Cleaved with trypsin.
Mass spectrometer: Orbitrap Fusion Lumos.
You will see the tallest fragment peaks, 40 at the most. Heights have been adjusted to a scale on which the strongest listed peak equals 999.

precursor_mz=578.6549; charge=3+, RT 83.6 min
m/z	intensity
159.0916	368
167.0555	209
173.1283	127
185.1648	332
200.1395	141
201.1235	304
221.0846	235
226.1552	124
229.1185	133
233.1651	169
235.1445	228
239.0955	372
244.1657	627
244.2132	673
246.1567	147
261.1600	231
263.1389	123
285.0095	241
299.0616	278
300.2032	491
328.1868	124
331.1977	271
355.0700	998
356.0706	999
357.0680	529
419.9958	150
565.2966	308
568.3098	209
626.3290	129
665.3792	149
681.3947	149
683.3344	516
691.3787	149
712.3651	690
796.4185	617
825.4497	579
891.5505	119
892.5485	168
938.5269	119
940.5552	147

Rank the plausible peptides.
{"DLKPDNLLLFSFSPK": 0.99}

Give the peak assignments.
201.1235: a2; 226.1552: y2-H2O; 229.1185: b2; 244.1657: y2; 331.1977: y3; 565.2966: y5; 683.3344: b6; 712.3651: y6; 796.4185: b7; 825.4497: y7; 938.5269: y8